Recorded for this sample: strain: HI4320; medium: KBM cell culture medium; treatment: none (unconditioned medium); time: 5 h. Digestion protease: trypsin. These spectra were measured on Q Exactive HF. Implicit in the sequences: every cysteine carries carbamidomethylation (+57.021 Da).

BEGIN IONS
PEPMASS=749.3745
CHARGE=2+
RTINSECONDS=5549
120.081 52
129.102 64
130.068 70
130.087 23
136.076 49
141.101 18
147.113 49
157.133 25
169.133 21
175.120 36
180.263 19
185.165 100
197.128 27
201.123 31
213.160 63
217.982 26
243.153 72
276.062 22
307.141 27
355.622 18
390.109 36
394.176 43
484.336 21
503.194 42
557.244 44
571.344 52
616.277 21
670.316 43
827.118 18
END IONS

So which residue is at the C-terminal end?
Lysine, symbol K.

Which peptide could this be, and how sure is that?
1. VLICDNIIYSCK, 99%

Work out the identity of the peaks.
147.113  y1
307.141  y2
394.176  y3
557.244  y4
670.316  y5
213.160  b2
129.102  y1-18
130.087  y1-17
185.165  a2
390.109  int(CDN)
503.194  int(ICDN)
136.076  Y immonium

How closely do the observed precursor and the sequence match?
The error is -1.5 ppm, given a calculated m/z of 749.3756.